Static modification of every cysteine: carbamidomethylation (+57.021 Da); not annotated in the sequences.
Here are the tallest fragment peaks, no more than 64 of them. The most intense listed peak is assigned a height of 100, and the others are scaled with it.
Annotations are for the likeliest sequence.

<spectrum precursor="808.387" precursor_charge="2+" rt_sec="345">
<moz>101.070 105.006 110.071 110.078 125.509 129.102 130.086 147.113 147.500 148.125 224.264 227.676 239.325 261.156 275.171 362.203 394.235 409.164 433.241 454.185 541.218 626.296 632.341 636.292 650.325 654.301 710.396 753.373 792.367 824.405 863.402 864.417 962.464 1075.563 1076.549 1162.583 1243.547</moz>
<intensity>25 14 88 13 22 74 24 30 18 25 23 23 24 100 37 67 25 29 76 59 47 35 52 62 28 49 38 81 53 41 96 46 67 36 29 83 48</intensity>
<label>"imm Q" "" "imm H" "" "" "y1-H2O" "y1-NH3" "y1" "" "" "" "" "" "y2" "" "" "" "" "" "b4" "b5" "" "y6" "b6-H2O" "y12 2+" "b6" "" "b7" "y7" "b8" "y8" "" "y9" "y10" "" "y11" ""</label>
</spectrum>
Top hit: MGQHSLVACSGNLNK 0.99
Monoisotopic mass: 1614.7606 Da
Bonds covered: 9 of 14
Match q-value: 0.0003
Observed mass: 1614.759 Da

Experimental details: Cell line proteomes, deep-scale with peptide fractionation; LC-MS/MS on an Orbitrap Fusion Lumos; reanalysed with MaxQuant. The proteins had been digested by trypsin. Instrument used: Orbitrap Fusion Lumos.